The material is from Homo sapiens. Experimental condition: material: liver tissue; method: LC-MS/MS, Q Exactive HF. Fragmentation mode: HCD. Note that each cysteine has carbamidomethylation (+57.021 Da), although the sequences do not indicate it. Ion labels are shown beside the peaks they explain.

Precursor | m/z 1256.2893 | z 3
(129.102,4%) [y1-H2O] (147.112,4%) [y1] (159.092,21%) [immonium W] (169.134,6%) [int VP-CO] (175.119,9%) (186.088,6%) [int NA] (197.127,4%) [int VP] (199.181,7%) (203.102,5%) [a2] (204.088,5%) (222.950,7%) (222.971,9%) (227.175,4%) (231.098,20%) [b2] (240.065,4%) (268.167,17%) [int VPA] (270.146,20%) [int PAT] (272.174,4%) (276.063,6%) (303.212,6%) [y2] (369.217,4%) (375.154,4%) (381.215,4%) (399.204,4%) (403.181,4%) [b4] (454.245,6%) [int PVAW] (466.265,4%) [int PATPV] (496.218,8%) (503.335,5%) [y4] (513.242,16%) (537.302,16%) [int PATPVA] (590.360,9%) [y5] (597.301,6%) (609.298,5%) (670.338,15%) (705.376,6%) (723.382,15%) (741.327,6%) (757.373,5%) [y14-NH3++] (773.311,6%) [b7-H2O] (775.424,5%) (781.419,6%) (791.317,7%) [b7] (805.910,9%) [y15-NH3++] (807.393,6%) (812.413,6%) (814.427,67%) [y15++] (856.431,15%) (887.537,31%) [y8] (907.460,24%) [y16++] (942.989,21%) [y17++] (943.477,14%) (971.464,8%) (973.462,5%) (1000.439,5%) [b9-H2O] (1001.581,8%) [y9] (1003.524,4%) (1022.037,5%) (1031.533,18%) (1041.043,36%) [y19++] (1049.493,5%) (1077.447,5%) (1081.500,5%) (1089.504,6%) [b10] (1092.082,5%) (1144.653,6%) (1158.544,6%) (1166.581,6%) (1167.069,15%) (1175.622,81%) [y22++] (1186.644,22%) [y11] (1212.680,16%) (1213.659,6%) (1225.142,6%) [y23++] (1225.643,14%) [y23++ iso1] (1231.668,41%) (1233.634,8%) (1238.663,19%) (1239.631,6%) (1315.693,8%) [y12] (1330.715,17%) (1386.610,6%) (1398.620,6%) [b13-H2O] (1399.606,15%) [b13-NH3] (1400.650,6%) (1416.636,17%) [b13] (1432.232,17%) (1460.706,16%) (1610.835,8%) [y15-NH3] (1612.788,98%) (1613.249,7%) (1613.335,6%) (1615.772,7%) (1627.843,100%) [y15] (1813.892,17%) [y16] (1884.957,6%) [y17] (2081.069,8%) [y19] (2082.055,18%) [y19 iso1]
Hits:
#1 TEATSDWLNANNVPATPVAWPSQEGQNPSLSSIRK selected as M+1 (0.90)
Monoisotopic mass: 3764.8394 Da; Share of listed intensity explained: 55%; Taxon: Homo sapiens; Precursor neutral mass: 3765.846 Da (M+1 peak)